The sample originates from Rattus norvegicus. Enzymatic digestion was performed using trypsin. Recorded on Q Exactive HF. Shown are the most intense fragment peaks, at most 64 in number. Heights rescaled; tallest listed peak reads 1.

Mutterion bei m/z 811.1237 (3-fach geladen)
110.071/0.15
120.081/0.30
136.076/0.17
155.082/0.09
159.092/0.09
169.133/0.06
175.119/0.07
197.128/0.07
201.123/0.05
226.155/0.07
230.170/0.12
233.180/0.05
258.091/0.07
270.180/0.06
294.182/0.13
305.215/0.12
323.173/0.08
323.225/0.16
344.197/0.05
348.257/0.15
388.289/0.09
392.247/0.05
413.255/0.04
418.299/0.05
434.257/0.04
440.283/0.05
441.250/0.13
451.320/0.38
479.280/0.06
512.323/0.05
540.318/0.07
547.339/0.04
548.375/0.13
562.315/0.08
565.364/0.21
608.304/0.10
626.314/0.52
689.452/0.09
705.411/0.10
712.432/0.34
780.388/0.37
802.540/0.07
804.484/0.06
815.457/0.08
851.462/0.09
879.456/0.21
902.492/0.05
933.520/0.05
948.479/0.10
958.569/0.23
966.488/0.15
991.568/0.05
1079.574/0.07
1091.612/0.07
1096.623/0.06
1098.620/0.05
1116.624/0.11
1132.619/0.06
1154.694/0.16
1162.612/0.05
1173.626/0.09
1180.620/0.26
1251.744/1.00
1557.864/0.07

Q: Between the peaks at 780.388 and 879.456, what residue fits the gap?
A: Gap: 99.068 | Match: valine (V) | Residue mass: 99.068

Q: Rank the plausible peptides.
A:
- [TMTpro]-SSM[Oxidation]PGVSLTPPVFVFNK[TMTpro] | confident

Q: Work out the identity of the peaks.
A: F immonium (120.081) | internal PG (155.082) | internal PV-CO (169.133) | internal PV (197.128) | internal SL (201.123) | internal PPV (294.182) | whole tag (305.215) | internal PVF (344.197) | b1 (392.247) | internal PPVF (441.250) | y1 (451.320) | b2 (479.280) | internal PPVFV (540.318) | b3-CH4SO (562.315) | y2 (565.364) | b3-H2O (608.304) | b3 (626.314) | y3 (712.432) | b5 (780.388) | b6-CH4SO (815.457) | a6 (851.462) | b6 (879.456) | b7-CH4SO (902.492) | b7-H2O (948.479) | y5 (958.569) | b7 (966.488) | b8 (1079.574) | b9-CH4SO (1116.624) | y7 (1154.694) | b9-H2O (1162.612) | b9 (1180.620) | y8 (1251.744)

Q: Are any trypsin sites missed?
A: It has none.

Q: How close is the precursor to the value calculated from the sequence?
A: Against the calculated m/z of 811.1232, the error is +0.6 ppm.

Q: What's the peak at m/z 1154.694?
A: m/z 1154.694: y7, the last 7 residues (PVFVFNK), charge 1+.

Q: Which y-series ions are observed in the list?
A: y1, y2, y3, y5, y7 and y8.